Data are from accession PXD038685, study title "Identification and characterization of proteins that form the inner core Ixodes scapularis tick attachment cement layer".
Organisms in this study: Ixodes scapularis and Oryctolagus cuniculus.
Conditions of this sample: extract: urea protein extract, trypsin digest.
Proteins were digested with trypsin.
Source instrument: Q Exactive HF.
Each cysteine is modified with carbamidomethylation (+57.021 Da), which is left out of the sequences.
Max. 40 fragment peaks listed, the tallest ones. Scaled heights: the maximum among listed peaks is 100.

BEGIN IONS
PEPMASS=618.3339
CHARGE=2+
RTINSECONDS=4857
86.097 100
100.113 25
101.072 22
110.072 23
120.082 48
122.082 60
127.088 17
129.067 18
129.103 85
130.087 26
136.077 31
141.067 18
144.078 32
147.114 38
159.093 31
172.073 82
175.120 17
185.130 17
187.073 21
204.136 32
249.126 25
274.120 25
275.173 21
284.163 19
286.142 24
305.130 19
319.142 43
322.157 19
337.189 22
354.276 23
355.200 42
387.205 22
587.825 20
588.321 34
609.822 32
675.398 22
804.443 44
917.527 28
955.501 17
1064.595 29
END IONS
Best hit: [Carbamyl]-QFIERPFAGK 90%
Mods: carbamylation on the N-terminus; Molecular formula: C57H86N16O15; Calculated monoisotopic mass: 1234.6459 Da; Mass error: +6.0 ppm; Explained intensity: 55%; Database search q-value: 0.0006; Observed mass: 1234.653 Da; Order not fixed by the main ion series: R5-F7
Fragment annotation:
86.097 imm L/I
129.103 y1-H2O
172.073 b1
120.082 imm F
804.443 y7
319.142 b2
147.114 y1
609.822 precursor-NH3++
204.136 y2
144.078 a1
1064.595 y9
917.527 y8
130.087 y1-NH3
101.072 imm Q
675.398 y6
275.173 y3
129.067 int(AG)